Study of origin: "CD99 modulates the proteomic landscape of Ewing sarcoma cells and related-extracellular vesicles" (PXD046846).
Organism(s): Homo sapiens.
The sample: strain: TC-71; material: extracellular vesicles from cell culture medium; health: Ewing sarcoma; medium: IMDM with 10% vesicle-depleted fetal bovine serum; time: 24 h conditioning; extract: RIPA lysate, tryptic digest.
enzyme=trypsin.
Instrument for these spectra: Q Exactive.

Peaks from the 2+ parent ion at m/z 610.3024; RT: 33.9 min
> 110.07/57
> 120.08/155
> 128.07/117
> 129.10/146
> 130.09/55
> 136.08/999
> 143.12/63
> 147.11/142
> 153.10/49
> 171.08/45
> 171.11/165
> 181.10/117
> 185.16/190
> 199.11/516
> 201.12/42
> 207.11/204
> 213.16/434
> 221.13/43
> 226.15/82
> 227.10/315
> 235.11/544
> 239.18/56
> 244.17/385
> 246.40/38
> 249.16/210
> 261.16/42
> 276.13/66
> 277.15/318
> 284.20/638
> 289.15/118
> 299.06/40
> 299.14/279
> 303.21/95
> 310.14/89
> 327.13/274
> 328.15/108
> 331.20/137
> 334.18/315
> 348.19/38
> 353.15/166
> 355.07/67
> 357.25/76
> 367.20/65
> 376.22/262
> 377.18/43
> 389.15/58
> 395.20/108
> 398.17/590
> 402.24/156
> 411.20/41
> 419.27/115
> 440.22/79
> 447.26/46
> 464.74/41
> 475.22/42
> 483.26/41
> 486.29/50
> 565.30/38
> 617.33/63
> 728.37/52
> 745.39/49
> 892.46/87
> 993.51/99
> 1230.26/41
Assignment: (+26.02)-EATFQMELPK - 0.80; or another sequence or form - 0.20
Ions assigned:
147.11: y1 +K
244.17: y2 +P
357.25: y3 +L
486.29: y4 +E
617.33: y5 +M
745.39: y6 +Q
892.46: y7 +F
993.51: y8 +T
227.10: b2 +(+26.02)-EA
328.15: b3 +T
475.22: b4 +F
129.10: y1-H2O
130.09: y1-NH3
226.15: y2-H2O
728.37: y6-NH3
310.14: b3-H2O
128.07: a1
199.11: a2
377.18: TFQ internal
389.15: QME internal
120.08: Imm-F